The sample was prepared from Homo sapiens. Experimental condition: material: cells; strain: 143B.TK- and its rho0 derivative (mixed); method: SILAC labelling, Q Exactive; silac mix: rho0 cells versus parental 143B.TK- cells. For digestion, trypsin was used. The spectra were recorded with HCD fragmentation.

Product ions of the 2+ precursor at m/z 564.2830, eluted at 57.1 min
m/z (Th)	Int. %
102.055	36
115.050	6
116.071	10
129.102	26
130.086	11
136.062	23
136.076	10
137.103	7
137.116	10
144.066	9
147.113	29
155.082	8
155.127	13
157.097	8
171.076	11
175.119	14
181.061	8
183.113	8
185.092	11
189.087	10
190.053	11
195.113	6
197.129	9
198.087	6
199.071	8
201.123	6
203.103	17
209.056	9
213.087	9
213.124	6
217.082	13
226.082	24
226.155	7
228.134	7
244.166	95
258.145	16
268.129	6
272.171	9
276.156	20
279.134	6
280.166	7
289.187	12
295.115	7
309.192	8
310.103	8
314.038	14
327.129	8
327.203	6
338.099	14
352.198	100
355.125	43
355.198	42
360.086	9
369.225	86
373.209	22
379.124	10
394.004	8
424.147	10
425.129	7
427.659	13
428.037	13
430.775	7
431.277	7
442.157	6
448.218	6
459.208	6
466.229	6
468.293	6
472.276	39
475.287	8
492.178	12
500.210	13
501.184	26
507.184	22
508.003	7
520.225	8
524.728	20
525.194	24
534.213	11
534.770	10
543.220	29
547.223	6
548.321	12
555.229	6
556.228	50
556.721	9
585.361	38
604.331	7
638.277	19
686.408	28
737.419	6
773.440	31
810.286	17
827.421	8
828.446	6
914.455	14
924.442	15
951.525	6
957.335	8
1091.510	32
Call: (pyro)-QNESTIVEPK - high, 99%
Mods: cyclisation to pyroglutamate on the N-terminus; Monoisotopic mass: 1126.5506 Da; Mass error: +0.7 ppm; Cleavages seen: 8 of 9; Organism: Homo sapiens; Neutral mass: 1126.551 Da; Order not fixed by the main ion series: Q1-N2
Explained peaks: y(1) +K = 147.113 | y(2) +P = 244.166 | y(3) +E = 373.209 | y(4) +V = 472.276 | y(5) +I = 585.361 | y(6) +T = 686.408 | y(7) +S = 773.440 | b(2) +(pyro)-QN = 226.082 | b(3) +E = 355.125 | b(4) +S = 442.157 | y(1)-H2O = 129.102 | y(1)-NH3 = 130.086 | y(2)-H2O = 226.155 | y(3)-H2O = 355.198 | b(2)-NH3 = 209.056 | b(3)-NH3 = 338.099 | b(4)-H2O = 424.147 | b(4)-NH3 = 425.129 | b(5)-H2O = 525.194 | b(6)-H2O = 638.277 | a(2) = 198.087 | a(3) = 327.129 | E immonium = 102.055